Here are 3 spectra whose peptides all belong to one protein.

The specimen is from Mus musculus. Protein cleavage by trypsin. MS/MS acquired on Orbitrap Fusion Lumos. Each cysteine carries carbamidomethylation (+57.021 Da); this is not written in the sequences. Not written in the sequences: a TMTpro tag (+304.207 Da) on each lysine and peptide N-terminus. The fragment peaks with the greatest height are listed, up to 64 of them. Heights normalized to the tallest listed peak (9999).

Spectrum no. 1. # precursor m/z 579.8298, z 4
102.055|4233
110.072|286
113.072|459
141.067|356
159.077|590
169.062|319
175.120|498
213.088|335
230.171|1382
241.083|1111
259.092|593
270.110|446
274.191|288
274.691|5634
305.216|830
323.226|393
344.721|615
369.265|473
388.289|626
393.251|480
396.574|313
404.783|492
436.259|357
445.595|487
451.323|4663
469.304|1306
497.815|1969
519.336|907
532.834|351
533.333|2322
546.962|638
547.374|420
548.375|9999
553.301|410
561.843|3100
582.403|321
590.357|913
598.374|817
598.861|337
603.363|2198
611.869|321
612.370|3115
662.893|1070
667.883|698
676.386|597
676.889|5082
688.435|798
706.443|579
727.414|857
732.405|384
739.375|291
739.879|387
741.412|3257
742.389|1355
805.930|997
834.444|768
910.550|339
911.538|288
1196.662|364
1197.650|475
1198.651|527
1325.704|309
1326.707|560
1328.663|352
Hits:
- KAEGAGTEEEGTPK (99%)
Identified fragments: 548.375 = y2+ | 274.691 = y2++ | 676.889 = b8++ | 451.323 = y1+ | 102.055 = immonium E | 741.412 = b9++ | 612.370 = b7++ | 561.843 = b6++ | 533.333 = b5++ | 603.363 = b7-H2O++ | 497.815 = b4++ | 469.304 = b3++ | 241.083 = int EE-H2O | 805.930 = b10++ | 305.216 = intact tag | 688.435 = y4-H2O+ | 834.444 = b11++ | 667.883 = b8-H2O++ | 344.721 = y4-H2O++ | 259.092 = int EE | 159.077 = int GT | 706.443 = y4+ | 404.783 = b2++ | 369.265 = b1++ | 732.405 = b9-H2O++ | 141.067 = int GT-H2O

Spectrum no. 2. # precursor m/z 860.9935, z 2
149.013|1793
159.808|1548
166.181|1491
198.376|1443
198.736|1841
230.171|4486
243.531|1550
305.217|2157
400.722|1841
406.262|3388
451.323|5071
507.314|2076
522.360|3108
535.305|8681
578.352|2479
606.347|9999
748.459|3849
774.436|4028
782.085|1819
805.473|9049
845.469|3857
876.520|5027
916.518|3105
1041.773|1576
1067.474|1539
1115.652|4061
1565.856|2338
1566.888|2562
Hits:
- TEAPAAAGPEAK (99%)
Identified fragments: 606.347 = b3+ | 805.473 = y5+ | 535.305 = b2+ | 451.323 = y1+ | 876.520 = y6+ | 1115.652 = y9+ | 774.436 = b5+ | 845.469 = b6+ | 748.459 = y4+ | 406.262 = b1+ | 522.360 = y2+ | 916.518 = b7+ | 578.352 = a3+ | 305.217 = intact tag | 507.314 = a2+

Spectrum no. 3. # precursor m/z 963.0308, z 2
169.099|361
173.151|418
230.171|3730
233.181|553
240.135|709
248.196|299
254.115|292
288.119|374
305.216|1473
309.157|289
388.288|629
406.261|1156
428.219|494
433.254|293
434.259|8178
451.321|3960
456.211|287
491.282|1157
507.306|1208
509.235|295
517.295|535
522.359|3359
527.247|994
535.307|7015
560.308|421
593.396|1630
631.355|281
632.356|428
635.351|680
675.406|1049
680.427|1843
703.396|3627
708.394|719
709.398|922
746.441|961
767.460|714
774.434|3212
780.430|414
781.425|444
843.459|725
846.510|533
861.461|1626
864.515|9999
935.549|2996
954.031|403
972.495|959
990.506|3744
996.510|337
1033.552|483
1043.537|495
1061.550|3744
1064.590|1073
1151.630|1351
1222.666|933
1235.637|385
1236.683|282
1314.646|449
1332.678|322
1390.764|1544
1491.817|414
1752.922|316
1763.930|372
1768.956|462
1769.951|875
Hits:
- ETPAASEAPSSAAK (99%)
Identified fragments: 864.515 = y6+ | 434.259 = b1+ | 535.307 = b2+ | 451.321 = y1+ | 990.506 = b7+ | 1061.550 = b8+ | 703.396 = b4+ | 522.359 = y2+ | 774.434 = b5+ | 935.549 = y7+ | 680.427 = y4+ | 593.396 = y3+ | 861.461 = b6+ | 1390.764 = y12+ | 305.216 = intact tag | 1151.630 = y9+ | 507.306 = a2+ | 406.261 = a1+ | 1064.590 = y8+ | 675.406 = a4+ | 527.247 = int PAASEA | 746.441 = a5+ | 972.495 = b7-H2O+ | 1222.666 = y10+ | 843.459 = b6-H2O+ | 767.460 = y5+ | 240.135 = int PAA | 517.295 = b2-H2O+ | 846.510 = y6-H2O+ | 1043.537 = b8-H2O+ | 1033.552 = a8+ | 1314.646 = b11-H2O+ | 632.356 = b3+ | 1491.817 = y13+ | 954.031 = p-H2O++ | 288.119 = int ASE | 169.099 = int PA | 1332.678 = b11+ | 456.211 = int PAASE

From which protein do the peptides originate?
Brain acid soluble protein 1 (Basp1, Q91XV3).

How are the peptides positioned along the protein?
KAEGAGTEEEGTPK (25-38), TEAPAAAGPEAK (148-159), ETPAASEAPSSAAK (182-195).

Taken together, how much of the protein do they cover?
The peptides cover 40 of the 226 residues, i.e. 18%.